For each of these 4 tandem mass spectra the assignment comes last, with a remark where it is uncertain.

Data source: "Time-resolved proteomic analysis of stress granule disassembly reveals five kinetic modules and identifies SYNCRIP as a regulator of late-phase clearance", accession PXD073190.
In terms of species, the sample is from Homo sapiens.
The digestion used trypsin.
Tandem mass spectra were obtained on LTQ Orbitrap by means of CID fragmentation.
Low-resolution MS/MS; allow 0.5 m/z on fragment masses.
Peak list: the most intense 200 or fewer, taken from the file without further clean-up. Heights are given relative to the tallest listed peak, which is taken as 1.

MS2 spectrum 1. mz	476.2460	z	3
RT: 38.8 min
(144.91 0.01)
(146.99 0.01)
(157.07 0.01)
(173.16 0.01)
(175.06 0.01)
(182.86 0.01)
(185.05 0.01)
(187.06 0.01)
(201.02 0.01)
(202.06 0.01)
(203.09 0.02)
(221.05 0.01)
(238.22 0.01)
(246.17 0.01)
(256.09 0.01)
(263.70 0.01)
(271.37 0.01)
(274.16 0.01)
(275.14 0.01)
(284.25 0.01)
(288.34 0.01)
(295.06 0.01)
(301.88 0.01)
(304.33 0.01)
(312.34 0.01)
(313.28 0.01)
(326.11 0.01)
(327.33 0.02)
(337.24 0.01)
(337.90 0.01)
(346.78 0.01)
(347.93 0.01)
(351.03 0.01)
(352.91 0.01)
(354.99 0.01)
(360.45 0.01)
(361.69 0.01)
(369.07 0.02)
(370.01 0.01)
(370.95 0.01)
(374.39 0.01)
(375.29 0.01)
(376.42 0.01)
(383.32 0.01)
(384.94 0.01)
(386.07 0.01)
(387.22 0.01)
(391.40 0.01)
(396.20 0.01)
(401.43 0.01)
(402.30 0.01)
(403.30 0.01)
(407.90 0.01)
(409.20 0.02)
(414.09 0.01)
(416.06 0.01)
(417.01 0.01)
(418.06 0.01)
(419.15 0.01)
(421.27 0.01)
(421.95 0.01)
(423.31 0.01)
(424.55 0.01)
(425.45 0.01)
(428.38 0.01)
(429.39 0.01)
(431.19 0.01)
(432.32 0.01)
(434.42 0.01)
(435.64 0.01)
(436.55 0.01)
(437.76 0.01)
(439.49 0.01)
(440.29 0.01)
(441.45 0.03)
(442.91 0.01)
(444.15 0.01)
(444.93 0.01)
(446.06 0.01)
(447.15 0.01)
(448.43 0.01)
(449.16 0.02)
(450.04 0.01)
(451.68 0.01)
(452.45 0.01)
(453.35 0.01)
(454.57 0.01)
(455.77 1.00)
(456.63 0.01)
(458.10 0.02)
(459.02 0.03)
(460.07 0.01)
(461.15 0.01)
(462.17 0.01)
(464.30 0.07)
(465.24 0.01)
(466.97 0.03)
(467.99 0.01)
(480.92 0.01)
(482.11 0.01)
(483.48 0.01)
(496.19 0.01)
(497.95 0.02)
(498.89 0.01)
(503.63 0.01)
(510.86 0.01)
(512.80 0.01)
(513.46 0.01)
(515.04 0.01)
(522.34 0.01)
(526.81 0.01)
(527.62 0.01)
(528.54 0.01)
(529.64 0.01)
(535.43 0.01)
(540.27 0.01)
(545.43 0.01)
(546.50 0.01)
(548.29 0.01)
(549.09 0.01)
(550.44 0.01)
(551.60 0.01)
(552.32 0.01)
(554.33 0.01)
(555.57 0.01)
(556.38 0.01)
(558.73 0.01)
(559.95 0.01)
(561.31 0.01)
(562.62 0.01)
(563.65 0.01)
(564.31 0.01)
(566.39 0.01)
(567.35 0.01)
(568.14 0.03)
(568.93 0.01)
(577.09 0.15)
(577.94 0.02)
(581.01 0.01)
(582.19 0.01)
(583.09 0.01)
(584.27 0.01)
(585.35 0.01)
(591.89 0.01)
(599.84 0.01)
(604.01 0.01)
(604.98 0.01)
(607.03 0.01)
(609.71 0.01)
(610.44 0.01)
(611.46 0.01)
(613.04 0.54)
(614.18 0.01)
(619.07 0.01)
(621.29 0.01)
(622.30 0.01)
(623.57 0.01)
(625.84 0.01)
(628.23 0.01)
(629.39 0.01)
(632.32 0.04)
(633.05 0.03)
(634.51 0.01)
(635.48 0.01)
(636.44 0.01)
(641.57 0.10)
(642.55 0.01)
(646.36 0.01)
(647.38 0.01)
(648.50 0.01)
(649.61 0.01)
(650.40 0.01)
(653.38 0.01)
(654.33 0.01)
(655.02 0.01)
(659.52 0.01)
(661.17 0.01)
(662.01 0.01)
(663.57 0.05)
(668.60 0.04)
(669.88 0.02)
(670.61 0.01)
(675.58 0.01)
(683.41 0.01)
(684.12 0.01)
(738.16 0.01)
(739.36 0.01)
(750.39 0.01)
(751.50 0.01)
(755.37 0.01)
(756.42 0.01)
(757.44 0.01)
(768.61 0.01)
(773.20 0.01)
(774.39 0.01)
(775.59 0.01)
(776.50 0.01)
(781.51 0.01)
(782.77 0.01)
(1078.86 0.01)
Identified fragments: y5^2+ 327.33 | y7^2+ 441.45 | y10^2+ 577.09 | y11^2+ 641.57
Peptide: SGEGTLLDLHQQK with an M+1 precursor
Est. probability: 30%
Other contenders: SGEGTLLDLHQ[Deamidated]QK (prob. 15%); SGEGTLLDLHQQ[Deamidated]K (prob. 15%); other (prob. 40%)

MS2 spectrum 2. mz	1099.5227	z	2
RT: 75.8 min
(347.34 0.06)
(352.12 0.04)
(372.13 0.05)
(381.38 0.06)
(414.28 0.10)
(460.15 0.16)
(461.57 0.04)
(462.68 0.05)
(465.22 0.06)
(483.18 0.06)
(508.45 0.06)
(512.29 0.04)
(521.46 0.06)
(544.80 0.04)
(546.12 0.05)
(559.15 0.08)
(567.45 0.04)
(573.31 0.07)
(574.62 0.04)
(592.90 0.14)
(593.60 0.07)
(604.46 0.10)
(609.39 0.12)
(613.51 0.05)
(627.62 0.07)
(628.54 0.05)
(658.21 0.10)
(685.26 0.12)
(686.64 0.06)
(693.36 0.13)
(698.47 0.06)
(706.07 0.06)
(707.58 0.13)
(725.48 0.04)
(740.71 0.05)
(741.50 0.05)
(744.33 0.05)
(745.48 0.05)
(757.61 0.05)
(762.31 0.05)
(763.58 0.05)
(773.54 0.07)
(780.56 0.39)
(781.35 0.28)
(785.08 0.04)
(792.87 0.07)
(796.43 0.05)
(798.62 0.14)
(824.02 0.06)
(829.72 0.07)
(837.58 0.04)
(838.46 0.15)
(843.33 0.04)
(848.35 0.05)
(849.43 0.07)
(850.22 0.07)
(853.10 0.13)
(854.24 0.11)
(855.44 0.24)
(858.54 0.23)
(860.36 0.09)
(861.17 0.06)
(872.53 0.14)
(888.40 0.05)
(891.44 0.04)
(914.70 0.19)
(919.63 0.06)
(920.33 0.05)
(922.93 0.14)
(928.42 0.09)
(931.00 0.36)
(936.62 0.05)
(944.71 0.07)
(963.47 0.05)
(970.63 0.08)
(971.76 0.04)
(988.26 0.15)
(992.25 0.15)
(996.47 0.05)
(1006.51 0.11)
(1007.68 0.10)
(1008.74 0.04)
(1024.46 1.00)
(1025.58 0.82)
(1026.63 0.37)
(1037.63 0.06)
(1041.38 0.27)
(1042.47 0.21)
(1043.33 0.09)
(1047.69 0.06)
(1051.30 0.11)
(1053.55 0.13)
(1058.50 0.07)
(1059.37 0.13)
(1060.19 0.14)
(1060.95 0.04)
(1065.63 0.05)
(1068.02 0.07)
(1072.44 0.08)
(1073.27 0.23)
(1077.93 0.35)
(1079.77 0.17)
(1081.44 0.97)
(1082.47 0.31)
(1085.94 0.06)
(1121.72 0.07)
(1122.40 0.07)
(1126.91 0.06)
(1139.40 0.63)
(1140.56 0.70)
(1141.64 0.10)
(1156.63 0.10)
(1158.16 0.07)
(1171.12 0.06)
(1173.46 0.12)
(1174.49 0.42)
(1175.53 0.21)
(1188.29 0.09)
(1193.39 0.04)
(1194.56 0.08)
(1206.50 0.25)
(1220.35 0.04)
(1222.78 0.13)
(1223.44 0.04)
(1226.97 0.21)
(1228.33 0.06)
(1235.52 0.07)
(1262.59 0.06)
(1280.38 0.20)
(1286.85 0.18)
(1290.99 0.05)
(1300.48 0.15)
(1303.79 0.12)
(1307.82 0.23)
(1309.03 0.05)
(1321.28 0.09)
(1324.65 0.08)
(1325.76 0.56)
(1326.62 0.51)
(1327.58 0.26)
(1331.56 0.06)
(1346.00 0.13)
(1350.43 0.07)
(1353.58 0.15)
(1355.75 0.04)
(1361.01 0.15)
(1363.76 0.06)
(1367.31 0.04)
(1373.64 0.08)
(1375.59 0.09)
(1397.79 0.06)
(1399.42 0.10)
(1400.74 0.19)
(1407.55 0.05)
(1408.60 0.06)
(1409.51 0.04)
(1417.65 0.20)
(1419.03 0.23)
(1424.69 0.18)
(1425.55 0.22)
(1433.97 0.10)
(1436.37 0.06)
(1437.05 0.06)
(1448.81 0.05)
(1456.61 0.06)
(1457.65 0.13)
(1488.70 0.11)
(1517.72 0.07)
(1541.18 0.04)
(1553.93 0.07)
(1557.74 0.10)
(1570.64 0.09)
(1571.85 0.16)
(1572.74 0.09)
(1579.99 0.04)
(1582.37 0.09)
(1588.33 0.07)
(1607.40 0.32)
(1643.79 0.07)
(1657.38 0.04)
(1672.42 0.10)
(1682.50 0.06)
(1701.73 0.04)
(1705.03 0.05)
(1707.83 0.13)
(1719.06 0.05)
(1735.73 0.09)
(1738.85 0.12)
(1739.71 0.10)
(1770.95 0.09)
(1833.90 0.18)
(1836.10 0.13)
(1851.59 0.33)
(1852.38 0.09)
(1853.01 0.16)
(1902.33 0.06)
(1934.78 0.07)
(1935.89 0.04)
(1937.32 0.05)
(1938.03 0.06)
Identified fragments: b6-18 609.39 | y6 693.36 | b7-17 725.48 | y7 780.56 | b8-18 855.44 | y9-18 1006.51 | y9 1024.46 | y9 iso1 1025.58 | b9 1059.37 | y10 1139.40 | b10-18 1156.63 | b10 1174.49 | b10 iso1 1175.53 | y11 1325.76 | y11 iso1 1326.62 | b12-18 1400.74 | y12 1456.61 | b13-17 1488.70 | y13 1571.85 | y13 iso1 1572.74 | b15 1707.83
Peptide: LTVIAEN[Deamidated]MWDPFSTTQTSR
Est. probability: 35%
Other contenders: other (prob. 65%)

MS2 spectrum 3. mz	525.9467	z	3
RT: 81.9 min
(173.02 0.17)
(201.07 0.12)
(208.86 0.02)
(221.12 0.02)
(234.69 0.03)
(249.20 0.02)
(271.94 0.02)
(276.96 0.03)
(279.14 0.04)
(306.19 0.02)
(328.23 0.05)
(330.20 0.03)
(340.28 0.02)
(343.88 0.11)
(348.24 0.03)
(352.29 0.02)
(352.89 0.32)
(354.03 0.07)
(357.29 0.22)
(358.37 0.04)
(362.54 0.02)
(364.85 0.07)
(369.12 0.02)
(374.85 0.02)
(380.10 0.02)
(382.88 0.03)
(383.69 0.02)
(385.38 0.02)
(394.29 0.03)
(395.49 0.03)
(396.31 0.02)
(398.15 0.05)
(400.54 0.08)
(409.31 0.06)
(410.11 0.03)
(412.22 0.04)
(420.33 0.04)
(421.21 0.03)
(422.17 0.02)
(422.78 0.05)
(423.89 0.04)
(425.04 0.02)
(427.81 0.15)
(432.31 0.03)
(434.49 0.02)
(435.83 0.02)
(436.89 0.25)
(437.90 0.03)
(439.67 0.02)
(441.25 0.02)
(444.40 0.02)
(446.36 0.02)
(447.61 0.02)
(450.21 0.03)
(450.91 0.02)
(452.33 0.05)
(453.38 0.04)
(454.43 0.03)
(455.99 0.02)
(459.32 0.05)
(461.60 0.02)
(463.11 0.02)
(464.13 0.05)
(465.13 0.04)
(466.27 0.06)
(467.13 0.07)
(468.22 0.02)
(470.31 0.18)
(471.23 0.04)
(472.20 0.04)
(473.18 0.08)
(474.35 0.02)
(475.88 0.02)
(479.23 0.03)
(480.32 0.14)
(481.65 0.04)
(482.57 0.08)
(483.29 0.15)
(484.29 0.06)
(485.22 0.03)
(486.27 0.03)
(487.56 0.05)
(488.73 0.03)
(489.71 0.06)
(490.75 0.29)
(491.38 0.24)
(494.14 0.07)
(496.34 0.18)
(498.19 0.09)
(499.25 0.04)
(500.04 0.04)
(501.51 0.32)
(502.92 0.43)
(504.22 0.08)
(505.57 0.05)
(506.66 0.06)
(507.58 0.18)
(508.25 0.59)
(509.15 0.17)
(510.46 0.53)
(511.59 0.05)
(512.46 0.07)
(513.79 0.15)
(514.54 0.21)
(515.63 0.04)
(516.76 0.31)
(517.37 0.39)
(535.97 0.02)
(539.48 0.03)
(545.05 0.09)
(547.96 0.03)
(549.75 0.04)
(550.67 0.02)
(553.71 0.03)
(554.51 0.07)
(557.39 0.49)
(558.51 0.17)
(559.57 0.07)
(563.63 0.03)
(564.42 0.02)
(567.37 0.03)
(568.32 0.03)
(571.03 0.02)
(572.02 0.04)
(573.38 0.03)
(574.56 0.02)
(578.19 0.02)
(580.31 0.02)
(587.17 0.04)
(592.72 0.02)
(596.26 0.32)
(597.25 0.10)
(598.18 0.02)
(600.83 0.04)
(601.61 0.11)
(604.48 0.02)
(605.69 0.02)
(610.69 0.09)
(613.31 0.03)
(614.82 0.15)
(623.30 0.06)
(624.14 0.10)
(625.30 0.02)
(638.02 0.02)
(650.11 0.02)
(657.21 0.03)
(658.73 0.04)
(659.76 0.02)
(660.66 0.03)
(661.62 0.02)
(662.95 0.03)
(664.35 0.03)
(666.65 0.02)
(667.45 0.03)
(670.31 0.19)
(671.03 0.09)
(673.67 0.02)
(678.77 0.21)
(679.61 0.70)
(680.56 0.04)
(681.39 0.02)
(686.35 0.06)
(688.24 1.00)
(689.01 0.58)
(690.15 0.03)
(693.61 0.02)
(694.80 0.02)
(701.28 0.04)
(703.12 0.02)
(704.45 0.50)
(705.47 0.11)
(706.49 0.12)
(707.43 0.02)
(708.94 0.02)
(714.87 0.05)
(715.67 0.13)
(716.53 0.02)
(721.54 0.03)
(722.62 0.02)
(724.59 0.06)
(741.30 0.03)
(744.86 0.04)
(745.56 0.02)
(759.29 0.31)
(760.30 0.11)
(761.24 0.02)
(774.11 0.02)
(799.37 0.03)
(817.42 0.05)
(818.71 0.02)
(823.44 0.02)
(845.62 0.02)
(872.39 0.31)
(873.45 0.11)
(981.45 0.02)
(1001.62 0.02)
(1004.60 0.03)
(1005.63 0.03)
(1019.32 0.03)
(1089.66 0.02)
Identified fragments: b2 201.07 | b3 330.20 | y6-18^2+ 343.88 | y6^2+ 352.89 | y3 357.29 | y3 iso1 358.37 | b7-18^2+ 427.81 | b7^2+ 436.89 | y4 470.31 | y4 iso1 471.23 | b4 483.29 | b4 iso1 484.29 | y8^2+ 490.75 | b8-18^2+ 501.51 | b8^2+ 510.46 | y5 557.39 | y5 iso1 558.51 | b5 596.26 | b5 iso1 597.25 | b10^2+ 610.69 | y10-18^2+ 614.82 | y10^2+ 624.14 | y11^2+ 688.24 | y6 704.45 | y6 iso1 705.47 | b12-18^2+ 706.49 | b12^2+ 715.67 | b6 759.29 | b6 iso1 760.30 | b7 872.39 | b7 iso1 873.45
Peptide: SLEEIYLFSLPIK plus an aluminium ion in place of three protons (+23.958 Da), site not determined
Est. probability: 90%
Protein's organism: Homo sapiens

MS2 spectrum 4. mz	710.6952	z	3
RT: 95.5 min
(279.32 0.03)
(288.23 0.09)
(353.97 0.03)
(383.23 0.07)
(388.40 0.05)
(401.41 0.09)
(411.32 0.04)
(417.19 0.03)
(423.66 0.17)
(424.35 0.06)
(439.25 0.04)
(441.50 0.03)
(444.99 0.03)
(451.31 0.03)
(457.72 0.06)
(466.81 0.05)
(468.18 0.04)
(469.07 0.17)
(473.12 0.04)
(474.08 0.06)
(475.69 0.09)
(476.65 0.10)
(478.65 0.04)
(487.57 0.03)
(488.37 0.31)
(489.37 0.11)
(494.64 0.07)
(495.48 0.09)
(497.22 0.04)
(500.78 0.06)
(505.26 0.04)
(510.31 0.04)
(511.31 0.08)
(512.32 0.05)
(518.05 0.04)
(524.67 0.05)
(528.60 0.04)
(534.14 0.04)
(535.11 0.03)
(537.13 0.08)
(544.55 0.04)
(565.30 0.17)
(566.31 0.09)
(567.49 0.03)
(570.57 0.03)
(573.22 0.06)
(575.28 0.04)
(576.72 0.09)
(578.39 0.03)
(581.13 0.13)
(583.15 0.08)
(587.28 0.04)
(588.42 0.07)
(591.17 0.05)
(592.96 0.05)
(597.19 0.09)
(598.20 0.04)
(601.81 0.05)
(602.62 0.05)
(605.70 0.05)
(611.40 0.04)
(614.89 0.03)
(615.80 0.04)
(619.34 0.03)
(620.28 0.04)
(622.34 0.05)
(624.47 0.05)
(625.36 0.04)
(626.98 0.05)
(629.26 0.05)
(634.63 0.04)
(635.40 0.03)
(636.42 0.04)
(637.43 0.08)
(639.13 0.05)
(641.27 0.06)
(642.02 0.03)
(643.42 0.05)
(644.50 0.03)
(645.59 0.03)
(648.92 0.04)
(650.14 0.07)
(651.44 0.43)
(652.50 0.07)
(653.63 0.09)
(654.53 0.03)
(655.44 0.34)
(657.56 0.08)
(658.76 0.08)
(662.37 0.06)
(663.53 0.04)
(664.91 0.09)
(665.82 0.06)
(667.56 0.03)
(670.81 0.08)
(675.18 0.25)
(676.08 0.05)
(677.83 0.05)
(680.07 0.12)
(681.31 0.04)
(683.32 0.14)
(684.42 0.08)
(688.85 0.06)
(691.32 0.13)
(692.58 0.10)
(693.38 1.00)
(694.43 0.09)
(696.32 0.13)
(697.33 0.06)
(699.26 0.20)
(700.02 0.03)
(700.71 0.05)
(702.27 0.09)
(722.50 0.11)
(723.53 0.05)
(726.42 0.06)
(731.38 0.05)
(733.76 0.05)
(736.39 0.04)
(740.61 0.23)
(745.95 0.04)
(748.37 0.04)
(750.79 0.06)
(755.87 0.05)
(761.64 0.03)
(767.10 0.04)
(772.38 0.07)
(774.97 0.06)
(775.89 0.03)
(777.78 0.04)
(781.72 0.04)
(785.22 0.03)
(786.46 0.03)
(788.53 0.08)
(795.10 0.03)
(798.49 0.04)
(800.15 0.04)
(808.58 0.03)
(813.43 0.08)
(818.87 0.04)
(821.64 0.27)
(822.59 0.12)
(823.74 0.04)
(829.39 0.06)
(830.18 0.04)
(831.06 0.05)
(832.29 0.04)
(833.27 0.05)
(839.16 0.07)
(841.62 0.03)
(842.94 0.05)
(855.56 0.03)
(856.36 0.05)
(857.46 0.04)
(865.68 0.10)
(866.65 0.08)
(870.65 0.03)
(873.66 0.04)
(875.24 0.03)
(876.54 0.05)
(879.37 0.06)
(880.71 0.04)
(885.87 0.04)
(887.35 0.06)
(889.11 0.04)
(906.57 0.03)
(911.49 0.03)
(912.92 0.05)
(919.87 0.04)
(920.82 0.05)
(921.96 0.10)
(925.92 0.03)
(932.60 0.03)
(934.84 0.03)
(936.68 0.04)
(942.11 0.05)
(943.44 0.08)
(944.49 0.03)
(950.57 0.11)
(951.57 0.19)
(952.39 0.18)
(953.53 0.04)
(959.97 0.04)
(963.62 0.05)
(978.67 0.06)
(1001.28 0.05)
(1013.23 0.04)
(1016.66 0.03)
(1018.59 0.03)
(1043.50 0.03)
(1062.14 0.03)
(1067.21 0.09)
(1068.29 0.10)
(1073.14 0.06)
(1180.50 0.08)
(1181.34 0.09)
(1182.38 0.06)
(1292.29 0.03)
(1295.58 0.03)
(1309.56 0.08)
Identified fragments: no assignments
Peptide: unassigned